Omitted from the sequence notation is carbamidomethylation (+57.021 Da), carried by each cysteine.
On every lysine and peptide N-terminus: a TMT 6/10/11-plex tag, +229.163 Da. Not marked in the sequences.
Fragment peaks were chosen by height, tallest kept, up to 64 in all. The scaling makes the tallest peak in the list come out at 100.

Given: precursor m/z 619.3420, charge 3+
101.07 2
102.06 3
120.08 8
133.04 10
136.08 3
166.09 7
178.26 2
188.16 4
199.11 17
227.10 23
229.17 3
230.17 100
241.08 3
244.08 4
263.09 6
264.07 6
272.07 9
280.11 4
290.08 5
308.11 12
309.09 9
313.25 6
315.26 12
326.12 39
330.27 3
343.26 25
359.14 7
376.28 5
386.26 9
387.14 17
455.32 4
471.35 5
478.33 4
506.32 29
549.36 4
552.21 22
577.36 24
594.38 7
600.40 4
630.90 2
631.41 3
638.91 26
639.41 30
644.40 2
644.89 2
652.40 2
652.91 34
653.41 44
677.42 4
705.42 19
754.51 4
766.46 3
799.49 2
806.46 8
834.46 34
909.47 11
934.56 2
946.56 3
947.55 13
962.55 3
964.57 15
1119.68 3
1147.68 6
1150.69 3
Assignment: LYAQELKPECF, probability 0.99
Precursor mass error: +4.6 ppm; Explained intensity: 67%; Bond coverage: 9 of 10; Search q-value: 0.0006; Order taken from the database: P8-E9
What each peak is:
101.07 2 Q immonium
102.06 3 E immonium
120.08 8 F immonium
133.04 10 C(cam) immonium
136.08 3 Y immonium
166.09 7 y1
178.26 2 none
188.16 4 none
199.11 17 none
227.10 23 none
229.17 3 none
230.17 100 cleaved tag
241.08 3 none
244.08 4 none
263.09 6 none
264.07 6 none
272.07 9 none
280.11 4 none
290.08 5 none
308.11 12 y2-H2O
309.09 9 none
313.25 6 none
315.26 12 a1
326.12 39 y2
330.27 3 none
343.26 25 b1
359.14 7 none
376.28 5 none
386.26 9 none
387.14 17 internal PEC
455.32 4 none
471.35 5 none
478.33 4 a2
506.32 29 b2
549.36 4 a3
552.21 22 y4
577.36 24 b3
594.38 7 none
600.40 4 internal ELK
630.90 2 none
631.41 3 none
638.91 26 none
639.41 30 none
644.40 2 b7-NH3++
644.89 2 b7-NH3++ 13C
652.40 2 none
652.91 34 b7++
653.41 44 b7++ 13C
677.42 4 a4
705.42 19 b4
754.51 4 none
766.46 3 none
799.49 2 none
806.46 8 a5
834.46 34 b5
909.47 11 y5
934.56 2 none
946.56 3 none
947.55 13 b6
962.55 3 none
964.57 15 none
1119.68 3 none
1147.68 6 none
1150.69 3 none

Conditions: The sample was taken from Desulfitobacterium hafniense DCB-2. Conditions of this sample: strain: DCB-2; material: cells; extract: OFF-Gel peptide fraction; fraction: 02. Protein digestion was performed with trypsin. The instrument in this experiment was Orbitrap Fusion Lumos; ions were fragmented by HCD.